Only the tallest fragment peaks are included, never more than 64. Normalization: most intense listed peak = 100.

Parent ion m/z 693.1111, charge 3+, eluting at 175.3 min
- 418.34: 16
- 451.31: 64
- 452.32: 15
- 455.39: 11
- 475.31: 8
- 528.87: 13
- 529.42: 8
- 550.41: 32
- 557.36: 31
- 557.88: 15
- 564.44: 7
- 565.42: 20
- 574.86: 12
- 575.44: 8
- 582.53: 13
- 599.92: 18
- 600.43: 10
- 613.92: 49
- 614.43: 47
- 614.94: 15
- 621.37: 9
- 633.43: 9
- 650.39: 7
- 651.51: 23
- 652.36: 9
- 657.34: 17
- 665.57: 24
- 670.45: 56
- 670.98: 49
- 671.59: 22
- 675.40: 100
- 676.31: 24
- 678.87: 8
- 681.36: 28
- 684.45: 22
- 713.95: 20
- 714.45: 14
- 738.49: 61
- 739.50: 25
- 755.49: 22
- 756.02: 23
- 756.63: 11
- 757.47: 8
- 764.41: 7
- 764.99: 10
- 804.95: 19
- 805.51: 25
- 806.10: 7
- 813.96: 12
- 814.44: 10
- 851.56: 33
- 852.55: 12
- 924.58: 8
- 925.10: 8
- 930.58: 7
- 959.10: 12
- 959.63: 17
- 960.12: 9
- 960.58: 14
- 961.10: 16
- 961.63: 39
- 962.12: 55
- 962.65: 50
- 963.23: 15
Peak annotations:
451.31 y1 +K[TMTpro]
550.41 y2 +V
651.51 y3 +T
738.49 y4 +S
851.56 y5 +I
455.39 b3++ +[TMTpro]-K[TMTpro]TA
528.87 b4++ +F
557.36 b5++ +G
613.92 b6++ +I
670.45 b7++ +I
713.95 b8++ +S
764.41 b9++ +T
813.96 b10++ +V
633.43 y3-H2O
452.32 y1 iso1
652.36 y3 iso1
739.50 y4 iso1
852.55 y5 iso1
Likeliest peptide: [TMTpro]-K[TMTpro]TAFGIISTVK[TMTpro], 99%
Calculated mass: 2076.3128 Da; Precursor mass error: -0.7 ppm; Intensity explained: 35%; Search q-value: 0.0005; From protein: Ribonuclease P protein subunit p30 (RPP30, P78346); Residues: 236-246; Organism: Homo sapiens

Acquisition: Species: Homo sapiens. Conditions of this sample: strain: Ramos; material: cells; extract: streptavidin enrichment of probe-labelled proteins (protein-directed ABPP); method: TMT multiplex, MS3, Orbitrap; multiplexed conditions: DMSO or competitors FWG-1A, FWG-1B, FWG-2A, FWG-2B (50 µM, 3 h) followed by alkyne probes FWG-3A, FWG-3B, FWG-4A, FWG-4B (10 µM, 1 h); fraction: 02. The peptides come from proteins digested with trypsin. Fragmentation = CID. Fragments were measured at unit resolution, so match them within 0.5 m/z.